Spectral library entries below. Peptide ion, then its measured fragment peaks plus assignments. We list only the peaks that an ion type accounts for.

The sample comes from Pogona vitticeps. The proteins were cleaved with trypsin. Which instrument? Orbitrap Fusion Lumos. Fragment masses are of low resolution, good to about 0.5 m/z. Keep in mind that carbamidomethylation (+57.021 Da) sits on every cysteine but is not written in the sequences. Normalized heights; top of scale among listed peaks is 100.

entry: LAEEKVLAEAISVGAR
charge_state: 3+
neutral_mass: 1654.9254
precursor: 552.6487
#m/z (Th),Rel. Int.,Ion
1085.65,11,y11
1054.58,49,b10
1036.64,6,b10-18
986.59,22,y10
983.54,19,b9
873.52,20,y9
854.50,16,b8
802.48,16,y8
783.51,12,b7
741.47,12,b15^2
736.25,63,y14^2
727.63,16,y14-18^2
673.41,30,y7
670.41,16,b6
652.40,6,b6-18
602.44,34,y6
571.35,8,b5
543.47,6,y11^2
527.87,10,b10^2
492.47,11,b9^2
489.34,100,y5
443.25,6,b4
402.31,25,y4
303.21,22,y3
185.16,18,b2
157.15,18,a2 or y1-18
Estimated confidence: firm

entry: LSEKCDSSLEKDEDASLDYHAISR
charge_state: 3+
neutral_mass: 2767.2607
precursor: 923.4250
#m/z (Th),Rel. Int.,Ion
1619.75,28,y14
1491.70,80,y13
1376.67,49,y12
1284.83,21,y22^2
1247.61,61,y11
1220.30,33,y21^2
1162.33,22,b20^2
1156.32,81,y20^2
1149.55,29,b10
1132.64,93,y10
1075.92,20,y19^2
1061.60,100,y9
1044.52,20,y9-17
1020.50,28,b9
1018.75,43,y18^2
974.66,65,y8
931.67,24,y16^2
886.13,43,y23^3
875.01,21,y15^2
861.55,79,y7
845.61,25,b15-18^2
810.74,41,y14^2
801.45,20,y14-18^2
746.58,80,y13^2 or y6
696.80,19,b12^2
583.46,37,y5
446.42,32,y4
Estimated confidence: firm